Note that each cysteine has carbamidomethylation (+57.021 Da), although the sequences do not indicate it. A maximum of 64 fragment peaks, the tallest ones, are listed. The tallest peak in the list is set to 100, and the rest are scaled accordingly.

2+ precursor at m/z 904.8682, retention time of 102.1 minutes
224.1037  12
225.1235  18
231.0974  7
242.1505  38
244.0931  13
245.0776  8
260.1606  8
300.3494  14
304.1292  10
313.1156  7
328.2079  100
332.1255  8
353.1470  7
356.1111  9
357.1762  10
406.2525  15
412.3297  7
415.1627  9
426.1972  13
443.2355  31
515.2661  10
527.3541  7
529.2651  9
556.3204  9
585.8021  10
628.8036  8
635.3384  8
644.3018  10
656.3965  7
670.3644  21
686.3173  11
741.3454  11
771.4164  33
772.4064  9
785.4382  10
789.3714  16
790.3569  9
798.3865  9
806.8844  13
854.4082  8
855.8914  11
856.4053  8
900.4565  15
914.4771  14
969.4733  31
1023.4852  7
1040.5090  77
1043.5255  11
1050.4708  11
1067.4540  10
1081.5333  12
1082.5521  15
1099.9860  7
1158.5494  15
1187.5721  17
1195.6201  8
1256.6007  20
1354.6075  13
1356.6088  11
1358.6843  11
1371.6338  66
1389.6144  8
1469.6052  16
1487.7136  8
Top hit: LQDS[Phospho]FAS[Phospho]ETNLDFR[Label:13C(6)]
Assignment confidence: secure, 99%
Mods: phosphorylation on S4, phosphorylation on S7 and a heavy SILAC label on R14 | Chemical formula: C65[13C]6H109N19O32P2 | Theoretical neutral mass: 1807.7163 Da | Cleavages seen: 9 of 13 | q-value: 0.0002 | Organism: Homo sapiens | Residues whose order the peaks leave open: L1-Q2, S4-A6, F13-R14
Ions assigned:
y2 328.2079
y3 443.2355
y4 556.3204
y5 670.3644
y6 771.4164
y7 900.4565
y8 1067.4540
b2 242.1505
b3 357.1762
y8-H3PO4 969.4733
y9-H3PO4 1040.5090
y10-H3PO4 1187.5721
y12-H3PO4 1469.6052
b2-NH3 225.1235
b4-H3PO4 426.1972
b6-H3PO4 644.3018
int ET 231.0974
int QD 244.0931

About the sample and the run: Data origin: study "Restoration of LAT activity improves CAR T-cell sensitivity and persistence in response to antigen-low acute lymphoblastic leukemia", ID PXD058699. Organism of origin: Homo sapiens. The sample: strain: Jurkat (CD22BBz CAR clone) co-incubated with NALM6; material: cells; time: 15 min co-incubation; extract: phosphopeptides (TiO2 and Fe-NTA enrichment); fraction: high pH fraction 6. Proteolysis: trypsin. Which instrument and fragmentation? Q Exactive HF-X and HCD.